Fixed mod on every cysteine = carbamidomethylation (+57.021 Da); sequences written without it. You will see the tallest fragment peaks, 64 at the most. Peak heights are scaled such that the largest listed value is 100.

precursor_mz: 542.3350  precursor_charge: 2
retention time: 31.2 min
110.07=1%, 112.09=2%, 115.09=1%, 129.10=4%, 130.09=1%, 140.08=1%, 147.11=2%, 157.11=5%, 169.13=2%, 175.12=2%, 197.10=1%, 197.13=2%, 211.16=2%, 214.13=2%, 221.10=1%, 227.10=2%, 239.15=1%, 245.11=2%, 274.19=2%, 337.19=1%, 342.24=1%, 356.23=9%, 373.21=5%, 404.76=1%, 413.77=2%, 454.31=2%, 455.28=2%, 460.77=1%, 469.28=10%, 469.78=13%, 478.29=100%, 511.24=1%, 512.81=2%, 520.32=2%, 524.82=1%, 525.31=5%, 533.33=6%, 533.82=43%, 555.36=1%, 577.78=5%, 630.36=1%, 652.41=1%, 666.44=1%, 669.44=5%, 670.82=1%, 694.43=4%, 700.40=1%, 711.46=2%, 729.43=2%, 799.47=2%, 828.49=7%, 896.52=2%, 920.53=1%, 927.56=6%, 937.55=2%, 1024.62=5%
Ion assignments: [(112.09, "immonium R-NH3"), (129.10, "y1-H2O"), (130.09, "y1-NH3"), (147.11, "y1"), (239.15, "b2-NH3"), (356.23, "b6 2+"), (373.21, "y3"), (404.76, "b7 2+"), (454.31, "b4"), (455.28, "y8-H2O 2+"), (460.77, "b8-NH3 2+"), (469.28, "b8 2+"), (533.33, "prec-H2O 2+"), (533.82, "prec-NH3 2+"), (555.36, "b5"), (630.36, "y5"), (694.43, "b6-NH3"), (711.46, "b6"), (729.43, "y6"), (828.49, "y7"), (920.53, "b8-NH3"), (927.56, "y8")]
Likeliest peptide: RVVVTRPEK (0.99)
Modifications: none | Calculated monoisotopic mass: 1082.6560 Da | Precursor mass error: -0.5 ppm | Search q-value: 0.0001 | Protein: uroporphyrinogen-III C-methyltransferase (cobA, A0A857DLD4) | Residues: 258-266 | Species: Dehalobacter restrictus | Order not fixed by the main ion series: none

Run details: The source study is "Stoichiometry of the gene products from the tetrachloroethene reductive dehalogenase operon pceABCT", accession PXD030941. Source species: Dehalobacter restrictus. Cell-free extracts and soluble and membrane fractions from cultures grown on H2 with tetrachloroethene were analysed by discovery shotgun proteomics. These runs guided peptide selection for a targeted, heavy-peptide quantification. For digestion, trypsin was used. The peptide ions were fragmented by HCD; the mass spectrometer was Orbitrap Exploris 480.